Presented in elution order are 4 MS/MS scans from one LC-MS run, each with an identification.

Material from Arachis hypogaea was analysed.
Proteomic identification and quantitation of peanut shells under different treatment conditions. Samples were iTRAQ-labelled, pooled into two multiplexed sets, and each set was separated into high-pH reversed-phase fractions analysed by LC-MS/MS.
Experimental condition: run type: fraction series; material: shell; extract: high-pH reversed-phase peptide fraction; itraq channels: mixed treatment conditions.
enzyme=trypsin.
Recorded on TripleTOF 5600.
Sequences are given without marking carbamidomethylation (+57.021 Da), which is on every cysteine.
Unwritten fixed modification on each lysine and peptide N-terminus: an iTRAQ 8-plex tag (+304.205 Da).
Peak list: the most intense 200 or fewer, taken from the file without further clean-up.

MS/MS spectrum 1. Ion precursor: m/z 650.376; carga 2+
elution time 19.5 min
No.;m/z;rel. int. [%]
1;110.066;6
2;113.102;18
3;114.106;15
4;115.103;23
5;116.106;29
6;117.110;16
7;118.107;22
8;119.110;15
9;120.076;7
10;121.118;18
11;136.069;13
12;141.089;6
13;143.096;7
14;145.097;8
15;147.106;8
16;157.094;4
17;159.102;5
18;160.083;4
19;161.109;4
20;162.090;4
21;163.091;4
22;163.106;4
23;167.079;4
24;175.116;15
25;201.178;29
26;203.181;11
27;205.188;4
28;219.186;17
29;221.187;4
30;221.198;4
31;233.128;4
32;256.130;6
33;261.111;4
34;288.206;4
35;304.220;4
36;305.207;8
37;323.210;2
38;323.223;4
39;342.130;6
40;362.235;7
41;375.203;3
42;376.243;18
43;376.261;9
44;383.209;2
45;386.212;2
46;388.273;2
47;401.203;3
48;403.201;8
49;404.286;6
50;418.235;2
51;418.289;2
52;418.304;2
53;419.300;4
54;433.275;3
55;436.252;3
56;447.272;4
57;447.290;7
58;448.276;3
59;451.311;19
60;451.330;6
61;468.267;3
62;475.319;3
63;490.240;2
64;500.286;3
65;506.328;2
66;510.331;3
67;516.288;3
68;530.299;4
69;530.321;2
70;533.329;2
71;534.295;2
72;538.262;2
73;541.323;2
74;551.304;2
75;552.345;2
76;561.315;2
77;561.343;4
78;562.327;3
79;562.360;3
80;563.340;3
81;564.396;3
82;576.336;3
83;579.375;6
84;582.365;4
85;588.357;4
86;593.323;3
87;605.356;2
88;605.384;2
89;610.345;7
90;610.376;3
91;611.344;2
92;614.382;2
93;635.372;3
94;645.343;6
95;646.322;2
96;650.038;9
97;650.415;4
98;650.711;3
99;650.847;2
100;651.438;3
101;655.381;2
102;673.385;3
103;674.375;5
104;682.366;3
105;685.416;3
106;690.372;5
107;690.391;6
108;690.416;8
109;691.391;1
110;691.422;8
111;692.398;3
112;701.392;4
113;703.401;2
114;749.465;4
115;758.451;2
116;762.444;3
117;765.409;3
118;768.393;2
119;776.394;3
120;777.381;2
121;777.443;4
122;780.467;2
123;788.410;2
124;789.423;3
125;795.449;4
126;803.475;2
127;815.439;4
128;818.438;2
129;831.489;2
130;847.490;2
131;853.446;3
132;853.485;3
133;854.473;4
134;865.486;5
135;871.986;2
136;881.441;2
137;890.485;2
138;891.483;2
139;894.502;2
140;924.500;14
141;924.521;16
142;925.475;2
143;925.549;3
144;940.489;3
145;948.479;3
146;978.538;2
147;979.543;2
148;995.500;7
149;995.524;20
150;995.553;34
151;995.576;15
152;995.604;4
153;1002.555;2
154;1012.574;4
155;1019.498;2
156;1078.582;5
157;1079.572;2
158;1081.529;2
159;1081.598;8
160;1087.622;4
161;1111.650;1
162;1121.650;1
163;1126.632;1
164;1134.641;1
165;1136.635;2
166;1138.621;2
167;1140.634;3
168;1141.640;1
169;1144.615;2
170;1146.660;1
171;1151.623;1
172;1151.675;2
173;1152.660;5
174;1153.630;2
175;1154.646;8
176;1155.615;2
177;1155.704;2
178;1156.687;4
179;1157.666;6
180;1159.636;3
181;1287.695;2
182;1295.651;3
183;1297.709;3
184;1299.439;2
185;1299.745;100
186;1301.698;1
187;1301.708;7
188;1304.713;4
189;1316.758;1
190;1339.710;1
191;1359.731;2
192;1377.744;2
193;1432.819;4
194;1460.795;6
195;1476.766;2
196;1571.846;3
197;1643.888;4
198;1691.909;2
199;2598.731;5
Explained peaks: [(175.116, "y1+"), (288.206, "y2+"), (690.391, "y6+"), (853.446, "y7+"), (924.500, "y8+"), (376.243, "b1+"), (447.290, "b2+"), (610.345, "b3+"), (865.486, "b6+"), (418.235, "y7-H2O++"), (419.300, "a2+"), (582.365, "a3+"), (1299.745, "parent+"), (113.102, "reporter"), (114.106, "reporter"), (115.103, "reporter"), (116.106, "reporter"), (117.110, "reporter"), (118.107, "reporter"), (119.110, "reporter"), (121.118, "reporter"), (611.344, "b3+ isotope"), (691.391, "y6+ isotope")]
Candidate: AAYPSAFIR - 90%
PTMs: only the fixed ones; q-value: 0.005; Protein's organism: Arachis hypogaea; Neutral mass: 1298.737 Da

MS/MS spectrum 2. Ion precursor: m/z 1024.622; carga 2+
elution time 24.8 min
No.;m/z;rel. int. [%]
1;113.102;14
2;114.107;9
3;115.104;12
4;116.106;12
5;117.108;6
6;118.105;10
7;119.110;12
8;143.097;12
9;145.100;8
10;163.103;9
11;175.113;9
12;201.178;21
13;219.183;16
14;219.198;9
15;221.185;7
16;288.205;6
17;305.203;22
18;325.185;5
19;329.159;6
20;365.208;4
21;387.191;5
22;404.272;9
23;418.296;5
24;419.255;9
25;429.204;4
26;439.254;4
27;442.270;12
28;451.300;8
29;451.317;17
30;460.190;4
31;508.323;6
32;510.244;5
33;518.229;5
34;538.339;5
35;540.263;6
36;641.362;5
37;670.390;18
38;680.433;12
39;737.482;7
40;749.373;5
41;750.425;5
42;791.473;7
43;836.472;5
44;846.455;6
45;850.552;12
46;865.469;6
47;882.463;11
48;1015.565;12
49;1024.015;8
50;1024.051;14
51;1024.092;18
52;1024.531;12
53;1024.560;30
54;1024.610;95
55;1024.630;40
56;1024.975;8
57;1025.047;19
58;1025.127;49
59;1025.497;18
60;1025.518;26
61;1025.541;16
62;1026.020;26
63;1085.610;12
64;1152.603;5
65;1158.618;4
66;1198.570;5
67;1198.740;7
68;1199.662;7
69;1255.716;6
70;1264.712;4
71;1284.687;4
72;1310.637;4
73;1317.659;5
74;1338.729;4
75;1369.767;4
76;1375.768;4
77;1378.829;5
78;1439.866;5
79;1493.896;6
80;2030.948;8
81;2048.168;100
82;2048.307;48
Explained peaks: [(451.317, "y1+"), (680.433, "y4+"), (850.552, "y6+"), (1378.829, "y11+"), (442.270, "b1+"), (670.390, "b3+"), (1085.610, "b7+"), (1255.716, "b9+"), (1024.610, "parent++"), (113.102, "reporter"), (114.107, "reporter"), (115.104, "reporter"), (116.106, "reporter"), (117.108, "reporter"), (118.105, "reporter"), (119.110, "reporter")]
Candidate: HIDSNTLLGIAASK - 90%
PTMs: only the fixed ones; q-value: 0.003; Neutral mass: 2047.229 Da

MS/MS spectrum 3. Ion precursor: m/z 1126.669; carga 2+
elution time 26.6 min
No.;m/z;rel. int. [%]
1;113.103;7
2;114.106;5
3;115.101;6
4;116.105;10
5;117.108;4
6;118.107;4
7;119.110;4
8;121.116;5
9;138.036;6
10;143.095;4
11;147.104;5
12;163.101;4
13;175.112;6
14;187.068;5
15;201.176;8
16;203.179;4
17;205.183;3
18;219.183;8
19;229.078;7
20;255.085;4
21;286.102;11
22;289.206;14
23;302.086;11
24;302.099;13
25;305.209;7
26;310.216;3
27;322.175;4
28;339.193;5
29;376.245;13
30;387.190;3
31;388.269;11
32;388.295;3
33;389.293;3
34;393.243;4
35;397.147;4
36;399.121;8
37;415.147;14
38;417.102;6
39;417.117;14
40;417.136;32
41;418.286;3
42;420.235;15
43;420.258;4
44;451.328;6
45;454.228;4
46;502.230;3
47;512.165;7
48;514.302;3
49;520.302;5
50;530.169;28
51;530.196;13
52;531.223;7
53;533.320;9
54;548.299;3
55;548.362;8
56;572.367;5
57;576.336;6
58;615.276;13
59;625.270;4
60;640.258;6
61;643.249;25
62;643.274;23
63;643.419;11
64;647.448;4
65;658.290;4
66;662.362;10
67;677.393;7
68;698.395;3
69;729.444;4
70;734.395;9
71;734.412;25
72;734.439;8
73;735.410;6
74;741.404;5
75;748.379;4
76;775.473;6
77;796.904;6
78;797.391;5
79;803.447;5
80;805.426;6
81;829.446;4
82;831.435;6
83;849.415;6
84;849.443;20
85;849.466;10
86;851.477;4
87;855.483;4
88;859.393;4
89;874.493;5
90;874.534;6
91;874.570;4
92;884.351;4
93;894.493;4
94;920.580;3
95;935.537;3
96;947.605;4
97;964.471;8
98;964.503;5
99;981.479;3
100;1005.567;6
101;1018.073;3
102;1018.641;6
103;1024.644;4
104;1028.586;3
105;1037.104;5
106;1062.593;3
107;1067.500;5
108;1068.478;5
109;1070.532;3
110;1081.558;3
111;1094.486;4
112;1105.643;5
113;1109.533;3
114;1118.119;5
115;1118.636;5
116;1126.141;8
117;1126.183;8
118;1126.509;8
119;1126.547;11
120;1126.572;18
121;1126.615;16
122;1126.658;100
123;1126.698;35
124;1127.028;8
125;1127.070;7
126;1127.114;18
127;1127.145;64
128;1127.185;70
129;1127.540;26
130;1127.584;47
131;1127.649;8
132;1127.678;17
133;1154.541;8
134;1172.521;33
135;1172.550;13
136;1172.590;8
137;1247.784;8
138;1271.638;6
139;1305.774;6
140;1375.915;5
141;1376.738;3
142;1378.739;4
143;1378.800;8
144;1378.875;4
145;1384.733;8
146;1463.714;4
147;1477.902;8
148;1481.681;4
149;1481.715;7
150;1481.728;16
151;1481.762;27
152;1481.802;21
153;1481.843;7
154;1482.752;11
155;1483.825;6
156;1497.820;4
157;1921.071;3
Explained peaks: [(548.362, "y2+"), (947.605, "y6+"), (1018.641, "y7+"), (1378.800, "y10+"), (420.235, "b1+"), (533.320, "b2+"), (662.362, "b3+"), (874.534, "b5+"), (1005.567, "b6+"), (851.477, "y13-H2O++"), (1118.119, "parent-NH3++"), (113.103, "reporter"), (114.106, "reporter"), (116.105, "reporter"), (117.108, "reporter"), (118.107, "reporter"), (119.110, "reporter"), (121.116, "reporter")]
Candidate: DIELVMTQAGVSRPK - 90%
PTMs: only the fixed ones; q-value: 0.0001; Neutral mass: 2251.323 Da

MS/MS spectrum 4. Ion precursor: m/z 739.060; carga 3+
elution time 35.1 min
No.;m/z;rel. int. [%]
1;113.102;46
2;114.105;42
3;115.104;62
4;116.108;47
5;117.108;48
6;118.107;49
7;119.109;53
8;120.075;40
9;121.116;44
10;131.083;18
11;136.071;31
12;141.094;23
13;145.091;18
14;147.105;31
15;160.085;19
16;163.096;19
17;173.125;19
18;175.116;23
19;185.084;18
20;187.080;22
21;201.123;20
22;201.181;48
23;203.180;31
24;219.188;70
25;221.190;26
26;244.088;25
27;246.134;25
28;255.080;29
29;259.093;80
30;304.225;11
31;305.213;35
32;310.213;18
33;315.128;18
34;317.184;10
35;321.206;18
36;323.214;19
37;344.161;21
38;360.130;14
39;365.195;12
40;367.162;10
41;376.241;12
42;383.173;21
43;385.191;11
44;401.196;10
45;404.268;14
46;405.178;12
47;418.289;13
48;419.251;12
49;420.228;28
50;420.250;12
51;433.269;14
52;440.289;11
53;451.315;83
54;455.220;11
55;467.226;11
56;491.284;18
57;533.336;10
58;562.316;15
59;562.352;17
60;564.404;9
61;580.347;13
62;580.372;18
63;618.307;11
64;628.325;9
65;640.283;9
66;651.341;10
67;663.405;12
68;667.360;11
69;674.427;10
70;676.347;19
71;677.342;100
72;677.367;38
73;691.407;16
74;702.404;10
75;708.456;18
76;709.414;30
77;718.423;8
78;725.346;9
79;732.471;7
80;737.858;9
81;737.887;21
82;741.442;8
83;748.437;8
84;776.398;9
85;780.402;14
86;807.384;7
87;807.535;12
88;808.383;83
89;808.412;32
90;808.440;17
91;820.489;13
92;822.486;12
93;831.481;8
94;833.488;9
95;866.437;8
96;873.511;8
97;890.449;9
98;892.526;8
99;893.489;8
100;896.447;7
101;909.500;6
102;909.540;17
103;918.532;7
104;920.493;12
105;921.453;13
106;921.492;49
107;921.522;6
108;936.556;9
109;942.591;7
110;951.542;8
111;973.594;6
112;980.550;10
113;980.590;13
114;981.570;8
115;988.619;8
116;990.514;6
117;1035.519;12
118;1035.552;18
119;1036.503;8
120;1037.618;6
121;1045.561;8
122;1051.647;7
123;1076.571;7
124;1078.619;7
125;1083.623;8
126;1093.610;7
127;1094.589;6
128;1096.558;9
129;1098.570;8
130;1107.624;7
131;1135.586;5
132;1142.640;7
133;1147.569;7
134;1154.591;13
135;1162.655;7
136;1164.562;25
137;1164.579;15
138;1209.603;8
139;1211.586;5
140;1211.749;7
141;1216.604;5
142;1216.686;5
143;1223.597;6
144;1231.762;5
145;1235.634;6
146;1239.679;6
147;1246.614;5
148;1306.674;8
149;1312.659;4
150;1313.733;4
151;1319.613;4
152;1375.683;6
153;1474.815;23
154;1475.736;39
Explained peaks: [(451.315, "y1+"), (580.372, "y2+"), (709.414, "y3+"), (822.486, "y4+"), (909.540, "y5+"), (980.550, "y6+"), (491.284, "b2+"), (562.316, "b3+"), (677.342, "b4+"), (808.383, "b5+"), (921.453, "b6+"), (1035.519, "b7+"), (1164.562, "b8+"), (562.352, "y2-H2O+"), (691.407, "y3-H2O+"), (315.128, "internal-NEA"), (305.213, "tag ion"), (113.102, "reporter"), (114.105, "reporter"), (115.104, "reporter"), (116.108, "reporter"), (117.108, "reporter"), (118.107, "reporter"), (119.109, "reporter"), (121.116, "reporter")]
Candidate: DAADMLNEAASLEEK - 99%
PTMs: only the fixed ones; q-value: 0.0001; Neutral mass: 2214.158 Da